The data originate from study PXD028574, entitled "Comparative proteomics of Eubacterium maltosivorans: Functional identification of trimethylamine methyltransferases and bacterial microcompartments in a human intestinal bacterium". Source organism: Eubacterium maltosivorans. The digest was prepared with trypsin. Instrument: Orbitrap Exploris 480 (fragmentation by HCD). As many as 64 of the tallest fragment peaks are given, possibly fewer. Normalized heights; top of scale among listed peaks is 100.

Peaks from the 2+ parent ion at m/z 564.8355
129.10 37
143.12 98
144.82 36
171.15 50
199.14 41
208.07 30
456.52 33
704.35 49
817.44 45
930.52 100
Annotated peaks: 704.35 is y6 | 817.44 is y7 | 930.52 is y8 | 199.14 is b2 | 171.15 is a2
Proposed peptide: VVIIDDSIVR (prob. 0.90)
Modified residues: none; Elemental formula: C50H89N13O16; Share of listed intensity explained: 55%; Bond coverage: 3 of 9; From protein: Amidophosphoribosyltransferase (purF, A0A4P9C7A3); Location: 352-361; Species: Eubacterium maltosivorans